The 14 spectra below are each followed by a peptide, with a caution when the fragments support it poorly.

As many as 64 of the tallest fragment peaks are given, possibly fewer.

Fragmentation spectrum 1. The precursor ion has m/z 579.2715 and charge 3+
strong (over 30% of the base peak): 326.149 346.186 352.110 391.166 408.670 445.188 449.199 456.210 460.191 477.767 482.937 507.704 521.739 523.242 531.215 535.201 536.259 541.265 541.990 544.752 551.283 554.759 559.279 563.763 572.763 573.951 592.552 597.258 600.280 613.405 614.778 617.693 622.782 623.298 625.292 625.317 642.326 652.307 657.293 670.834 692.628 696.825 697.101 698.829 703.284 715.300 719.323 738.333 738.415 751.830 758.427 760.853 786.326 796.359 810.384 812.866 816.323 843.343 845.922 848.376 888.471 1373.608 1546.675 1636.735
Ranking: not identified

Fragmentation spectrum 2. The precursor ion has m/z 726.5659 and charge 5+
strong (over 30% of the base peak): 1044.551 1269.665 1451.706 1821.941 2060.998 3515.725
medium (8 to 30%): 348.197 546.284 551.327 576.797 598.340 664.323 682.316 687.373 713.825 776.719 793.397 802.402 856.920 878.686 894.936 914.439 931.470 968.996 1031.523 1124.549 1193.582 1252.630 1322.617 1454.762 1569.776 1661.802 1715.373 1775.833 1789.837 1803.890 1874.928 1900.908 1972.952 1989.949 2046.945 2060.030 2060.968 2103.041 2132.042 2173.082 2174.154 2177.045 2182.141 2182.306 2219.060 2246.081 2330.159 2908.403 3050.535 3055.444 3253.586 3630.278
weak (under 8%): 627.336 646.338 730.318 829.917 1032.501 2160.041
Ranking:
* ISLFLHNSEVYHEPHIADAWPQLQDHFSAVK	0.90
Modified residues: none; Bonds covered: 9 of 30
Assignments:
931.470 y8
1044.551 y9
1269.665 y11
856.920 y15 2+
2060.030 y18
3055.444 y26
3515.725 y30
1569.776 b13
1803.890 b15
2103.041 b18
914.439 y8-NH3
1252.630 y11-NH3

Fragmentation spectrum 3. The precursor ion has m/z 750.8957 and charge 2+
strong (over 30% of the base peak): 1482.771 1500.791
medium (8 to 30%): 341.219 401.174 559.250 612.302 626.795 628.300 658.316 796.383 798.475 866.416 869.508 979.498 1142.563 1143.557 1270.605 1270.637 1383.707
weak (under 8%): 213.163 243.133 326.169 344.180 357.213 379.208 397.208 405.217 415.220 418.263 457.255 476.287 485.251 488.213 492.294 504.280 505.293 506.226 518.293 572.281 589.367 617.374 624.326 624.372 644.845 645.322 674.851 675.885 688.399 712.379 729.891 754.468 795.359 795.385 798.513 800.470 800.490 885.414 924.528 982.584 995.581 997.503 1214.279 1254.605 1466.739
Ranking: not identified

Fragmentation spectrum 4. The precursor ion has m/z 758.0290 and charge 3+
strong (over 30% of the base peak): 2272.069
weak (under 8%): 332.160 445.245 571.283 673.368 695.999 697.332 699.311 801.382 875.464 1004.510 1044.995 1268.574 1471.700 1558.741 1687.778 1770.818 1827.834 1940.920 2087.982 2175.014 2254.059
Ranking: unassigned

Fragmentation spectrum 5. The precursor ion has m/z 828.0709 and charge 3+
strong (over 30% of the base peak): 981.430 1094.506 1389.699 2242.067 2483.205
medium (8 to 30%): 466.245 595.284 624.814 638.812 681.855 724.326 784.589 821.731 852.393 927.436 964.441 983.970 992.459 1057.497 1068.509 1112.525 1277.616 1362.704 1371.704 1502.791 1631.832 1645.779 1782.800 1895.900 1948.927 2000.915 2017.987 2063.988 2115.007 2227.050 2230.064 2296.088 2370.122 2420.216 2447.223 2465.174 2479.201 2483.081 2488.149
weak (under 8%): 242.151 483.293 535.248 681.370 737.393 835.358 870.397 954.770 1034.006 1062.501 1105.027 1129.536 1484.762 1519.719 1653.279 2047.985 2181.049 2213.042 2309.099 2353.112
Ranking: unknown

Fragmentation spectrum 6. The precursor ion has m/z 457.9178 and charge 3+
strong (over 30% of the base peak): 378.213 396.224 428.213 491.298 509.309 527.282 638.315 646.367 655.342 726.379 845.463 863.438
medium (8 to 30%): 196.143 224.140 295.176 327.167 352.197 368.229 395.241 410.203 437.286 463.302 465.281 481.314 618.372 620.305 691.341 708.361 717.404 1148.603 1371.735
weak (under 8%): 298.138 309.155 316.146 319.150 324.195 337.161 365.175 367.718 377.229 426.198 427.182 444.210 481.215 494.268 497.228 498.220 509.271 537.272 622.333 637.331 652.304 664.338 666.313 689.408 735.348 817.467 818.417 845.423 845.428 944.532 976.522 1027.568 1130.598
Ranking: unknown

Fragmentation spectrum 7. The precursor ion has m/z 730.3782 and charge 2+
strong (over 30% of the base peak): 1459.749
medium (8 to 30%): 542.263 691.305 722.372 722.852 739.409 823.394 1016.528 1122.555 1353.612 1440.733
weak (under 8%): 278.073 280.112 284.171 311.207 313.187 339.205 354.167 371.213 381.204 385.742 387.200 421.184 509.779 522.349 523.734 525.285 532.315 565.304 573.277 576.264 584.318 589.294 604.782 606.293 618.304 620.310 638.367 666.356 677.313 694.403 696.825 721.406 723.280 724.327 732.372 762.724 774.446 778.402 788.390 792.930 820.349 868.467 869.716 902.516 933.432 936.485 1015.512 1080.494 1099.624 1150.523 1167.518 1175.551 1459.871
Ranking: unknown

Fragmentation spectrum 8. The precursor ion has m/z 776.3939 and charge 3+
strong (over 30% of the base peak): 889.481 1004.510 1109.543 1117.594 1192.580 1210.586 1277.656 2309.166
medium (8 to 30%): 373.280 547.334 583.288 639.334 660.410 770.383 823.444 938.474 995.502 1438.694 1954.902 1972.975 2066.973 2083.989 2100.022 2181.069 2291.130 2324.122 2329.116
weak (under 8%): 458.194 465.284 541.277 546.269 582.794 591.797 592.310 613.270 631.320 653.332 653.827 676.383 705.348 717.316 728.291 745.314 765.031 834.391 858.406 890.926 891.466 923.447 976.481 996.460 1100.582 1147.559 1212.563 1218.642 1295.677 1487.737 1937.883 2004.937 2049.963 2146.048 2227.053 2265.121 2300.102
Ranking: no confident match

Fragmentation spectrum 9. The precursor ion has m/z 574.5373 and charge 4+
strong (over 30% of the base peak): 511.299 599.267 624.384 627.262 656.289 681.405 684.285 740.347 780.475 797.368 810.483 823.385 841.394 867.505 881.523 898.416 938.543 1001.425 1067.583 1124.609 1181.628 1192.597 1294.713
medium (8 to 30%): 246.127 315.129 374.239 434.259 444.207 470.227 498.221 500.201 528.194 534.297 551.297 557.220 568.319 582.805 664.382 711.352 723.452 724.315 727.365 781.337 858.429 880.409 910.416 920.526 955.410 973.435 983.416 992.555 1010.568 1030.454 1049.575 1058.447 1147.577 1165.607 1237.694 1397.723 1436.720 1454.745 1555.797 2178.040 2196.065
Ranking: not identified

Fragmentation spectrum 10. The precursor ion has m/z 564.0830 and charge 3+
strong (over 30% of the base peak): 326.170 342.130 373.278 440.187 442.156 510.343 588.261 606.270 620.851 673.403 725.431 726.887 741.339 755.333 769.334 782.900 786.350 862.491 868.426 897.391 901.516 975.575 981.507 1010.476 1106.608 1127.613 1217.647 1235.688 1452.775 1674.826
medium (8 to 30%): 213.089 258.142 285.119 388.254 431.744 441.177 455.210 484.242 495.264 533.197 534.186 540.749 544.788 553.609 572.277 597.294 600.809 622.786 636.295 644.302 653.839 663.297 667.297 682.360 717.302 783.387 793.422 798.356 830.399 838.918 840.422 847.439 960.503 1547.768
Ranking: none found

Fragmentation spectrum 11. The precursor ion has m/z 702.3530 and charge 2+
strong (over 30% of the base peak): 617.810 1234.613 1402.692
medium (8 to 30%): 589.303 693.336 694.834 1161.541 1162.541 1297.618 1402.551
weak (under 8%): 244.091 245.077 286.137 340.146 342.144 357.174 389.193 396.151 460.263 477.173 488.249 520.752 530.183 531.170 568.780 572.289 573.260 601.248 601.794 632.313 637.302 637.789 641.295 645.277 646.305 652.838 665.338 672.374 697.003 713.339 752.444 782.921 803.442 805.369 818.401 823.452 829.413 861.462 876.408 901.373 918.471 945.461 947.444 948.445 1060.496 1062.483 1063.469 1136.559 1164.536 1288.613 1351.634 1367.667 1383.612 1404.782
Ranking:
* IQDEDTIGTQQR	0.50
Assignments:
589.303 y5
803.442 y7
918.471 y8
1162.541 y10
357.174 b3
601.248 b5
572.289 y5-NH3
573.260 y10-NH3 2+
340.146 b3-NH3
693.336 prec-H2O 2+

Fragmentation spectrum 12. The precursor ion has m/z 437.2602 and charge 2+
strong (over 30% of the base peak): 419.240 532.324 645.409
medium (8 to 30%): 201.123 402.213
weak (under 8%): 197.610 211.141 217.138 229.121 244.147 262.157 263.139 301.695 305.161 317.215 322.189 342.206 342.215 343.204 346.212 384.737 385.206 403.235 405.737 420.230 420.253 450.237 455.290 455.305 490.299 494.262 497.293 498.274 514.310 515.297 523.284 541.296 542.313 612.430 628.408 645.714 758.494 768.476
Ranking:
* DIILPFR	0.90
Modified residues: none; Bonds covered: 5 of 6
Assignments:
322.189 y2
419.240 y3
532.324 y4
645.409 y5
758.494 y6
229.121 b2
342.206 b3
455.290 b4
305.161 y2-NH3
402.213 y3-NH3
515.297 y4-NH3
201.123 a2

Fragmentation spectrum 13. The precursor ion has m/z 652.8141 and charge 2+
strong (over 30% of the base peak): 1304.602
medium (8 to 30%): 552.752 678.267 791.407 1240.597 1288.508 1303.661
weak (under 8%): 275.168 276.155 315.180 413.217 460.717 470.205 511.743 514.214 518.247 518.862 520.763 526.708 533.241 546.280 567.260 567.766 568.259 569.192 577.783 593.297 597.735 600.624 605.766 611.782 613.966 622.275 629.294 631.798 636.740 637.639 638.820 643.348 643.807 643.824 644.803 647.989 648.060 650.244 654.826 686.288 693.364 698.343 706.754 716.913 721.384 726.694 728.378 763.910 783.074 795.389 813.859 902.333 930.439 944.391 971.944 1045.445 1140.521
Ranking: unknown

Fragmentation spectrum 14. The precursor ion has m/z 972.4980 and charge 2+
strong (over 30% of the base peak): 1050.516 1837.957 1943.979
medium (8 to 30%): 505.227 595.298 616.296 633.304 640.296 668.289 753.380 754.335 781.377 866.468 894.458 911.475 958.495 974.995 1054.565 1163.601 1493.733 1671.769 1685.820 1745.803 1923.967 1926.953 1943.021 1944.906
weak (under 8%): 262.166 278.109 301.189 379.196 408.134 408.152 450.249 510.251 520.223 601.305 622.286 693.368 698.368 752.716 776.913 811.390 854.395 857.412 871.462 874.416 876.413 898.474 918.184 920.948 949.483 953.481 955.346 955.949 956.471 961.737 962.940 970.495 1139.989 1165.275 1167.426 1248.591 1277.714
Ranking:
* FIEDYLLPDTTFGADVK	0.50
Assignments:
1050.516 y10
1163.601 y11
505.227 b4
668.289 b5
781.377 b6
894.458 b7
640.296 a5
753.380 a6
866.468 a7

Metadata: The specimen is from Mus musculus. The sample was digested using trypsin. Instrument and fragmentation method: Q Exactive HF, CID.